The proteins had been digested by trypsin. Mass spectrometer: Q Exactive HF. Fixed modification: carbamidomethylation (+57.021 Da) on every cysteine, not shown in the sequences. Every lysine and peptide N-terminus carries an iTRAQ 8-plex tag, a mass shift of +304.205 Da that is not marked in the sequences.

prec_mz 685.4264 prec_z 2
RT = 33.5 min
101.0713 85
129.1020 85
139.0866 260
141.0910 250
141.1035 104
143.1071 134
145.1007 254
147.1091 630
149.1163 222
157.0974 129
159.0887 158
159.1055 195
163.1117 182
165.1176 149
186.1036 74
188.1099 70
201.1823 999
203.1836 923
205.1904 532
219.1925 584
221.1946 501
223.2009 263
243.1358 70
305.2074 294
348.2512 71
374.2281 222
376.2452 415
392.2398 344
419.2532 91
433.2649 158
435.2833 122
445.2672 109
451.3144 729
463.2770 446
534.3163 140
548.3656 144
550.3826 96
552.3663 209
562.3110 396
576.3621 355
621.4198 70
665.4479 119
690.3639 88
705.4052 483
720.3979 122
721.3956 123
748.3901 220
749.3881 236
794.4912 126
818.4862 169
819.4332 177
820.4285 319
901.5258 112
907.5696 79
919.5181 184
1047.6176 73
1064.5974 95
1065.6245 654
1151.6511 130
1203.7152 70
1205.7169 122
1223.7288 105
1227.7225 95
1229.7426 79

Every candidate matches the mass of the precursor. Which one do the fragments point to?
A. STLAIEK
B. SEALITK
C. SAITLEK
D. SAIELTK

D: SAIELTK. b and y ions with a match: 2 for A, 6 for B, 6 for C and 10 for D.

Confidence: 99%
Peak assignments: 392.2398: b1, 435.2833: a2, 445.2672: b2-H2O, 451.3144: y1, 463.2770: b2, 548.3656: a3, 552.3663: y2, 576.3621: b3, 665.4479: y3, 705.4052: b4, 794.4912: y4, 818.4862: b5, 901.5258: b6-H2O, 907.5696: y5, 919.5181: b6